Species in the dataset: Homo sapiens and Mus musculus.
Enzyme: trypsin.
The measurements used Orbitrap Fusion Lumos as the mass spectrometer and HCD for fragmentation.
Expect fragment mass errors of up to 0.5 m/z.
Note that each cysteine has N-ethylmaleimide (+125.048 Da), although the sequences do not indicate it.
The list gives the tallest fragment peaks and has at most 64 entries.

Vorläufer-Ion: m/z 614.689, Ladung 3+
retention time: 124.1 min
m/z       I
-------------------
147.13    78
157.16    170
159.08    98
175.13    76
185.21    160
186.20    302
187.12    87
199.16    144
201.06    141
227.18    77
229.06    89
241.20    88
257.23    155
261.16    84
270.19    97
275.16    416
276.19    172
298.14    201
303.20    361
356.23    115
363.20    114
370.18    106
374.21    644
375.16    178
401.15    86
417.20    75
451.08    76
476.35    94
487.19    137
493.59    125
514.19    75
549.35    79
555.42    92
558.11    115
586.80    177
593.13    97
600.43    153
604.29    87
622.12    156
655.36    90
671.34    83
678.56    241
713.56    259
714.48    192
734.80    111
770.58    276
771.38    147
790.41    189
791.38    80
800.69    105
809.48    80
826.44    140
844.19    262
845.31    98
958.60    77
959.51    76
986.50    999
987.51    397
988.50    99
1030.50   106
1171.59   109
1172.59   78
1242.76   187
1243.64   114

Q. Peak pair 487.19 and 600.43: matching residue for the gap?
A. Peak-to-peak difference 113.24; matches leucine or isoleucine (L/I), residue mass 113.08.

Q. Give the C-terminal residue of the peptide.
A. It is lysine (K).

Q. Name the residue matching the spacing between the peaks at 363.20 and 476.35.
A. It works out to 113.15, which fits leucine or isoleucine (L/I) (residue mass 113.08).

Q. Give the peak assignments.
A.
147.13	y1 +K
276.19	y2 +E
363.20	y3 +S
476.35	y4 +L
604.29	y5 +Q
790.41	y6 +W
986.50	y8 +PV
558.11	y9 2+ +K
1171.59	y10 +G
586.80	y10 2+
1242.76	y11 +A
622.12	y11 2+
678.56	y12 2+ +L
770.58	y14 2+ +AL
514.19	y14 3+
844.19	y15 2+ +F
303.20	b2 +(ac)-IF
374.21	b3 +A
487.19	b4 +L
600.43	b5 +L
671.34	b6 +A
356.23	b3-H2O
275.16	a2
159.08	immonium W
375.16	b3 13C
791.38	y6 13C
987.51	y8 13C
1172.59	y10 13C
1243.64	y11 13C

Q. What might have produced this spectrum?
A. (ac)-IFALLAGKPVWQLSEK, probable

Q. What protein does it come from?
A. Nuclear pore complex protein Nup98-Nup96 (NUP98, P52948, Homo sapiens), residues 1398 to 1413.

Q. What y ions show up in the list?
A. y1, y2, y3, y4, y5, y6, y8, y9, y10, y11, y12, y14 and y15.